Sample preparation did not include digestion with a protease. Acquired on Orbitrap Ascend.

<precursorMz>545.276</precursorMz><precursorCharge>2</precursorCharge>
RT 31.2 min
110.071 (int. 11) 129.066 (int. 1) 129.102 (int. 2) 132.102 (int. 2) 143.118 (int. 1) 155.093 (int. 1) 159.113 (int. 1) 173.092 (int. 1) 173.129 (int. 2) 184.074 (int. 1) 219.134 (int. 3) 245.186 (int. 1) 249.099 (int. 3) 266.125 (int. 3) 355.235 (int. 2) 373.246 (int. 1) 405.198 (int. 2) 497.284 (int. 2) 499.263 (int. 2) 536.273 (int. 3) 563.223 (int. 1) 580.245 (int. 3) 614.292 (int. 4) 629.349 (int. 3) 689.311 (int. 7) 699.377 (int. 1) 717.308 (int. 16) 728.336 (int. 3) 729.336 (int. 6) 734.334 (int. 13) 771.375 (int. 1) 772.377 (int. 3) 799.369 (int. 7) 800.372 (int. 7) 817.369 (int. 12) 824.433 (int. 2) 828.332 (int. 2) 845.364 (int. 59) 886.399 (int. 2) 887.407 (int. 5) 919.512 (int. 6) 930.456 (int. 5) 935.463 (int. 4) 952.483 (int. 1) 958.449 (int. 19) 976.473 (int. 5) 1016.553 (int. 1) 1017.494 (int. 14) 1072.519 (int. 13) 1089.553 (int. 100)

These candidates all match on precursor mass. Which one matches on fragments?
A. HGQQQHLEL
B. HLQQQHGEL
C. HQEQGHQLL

Option C. The b and y ion matches total 3 for A, 4 for B and 10 for C.

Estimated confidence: 99%
Fragment assignments: immonium H = 110.07 | y1 = 132.10 | y2 = 245.19 | b2-NH3 = 249.10 | b2 = 266.13 | y3-H2O = 355.24 | y3 = 373.25 | prec-H2O^2 = 536.27 | b5-NH3 = 563.22 | b5 = 580.25 | a6 = 689.31 | b6 = 717.31 | a7 = 817.37 | y7 = 824.43 | b7-NH3 = 828.33 | b7 = 845.36 | a8 = 930.46 | y8-NH3 = 935.46 | y8 = 952.48 | b8 = 958.45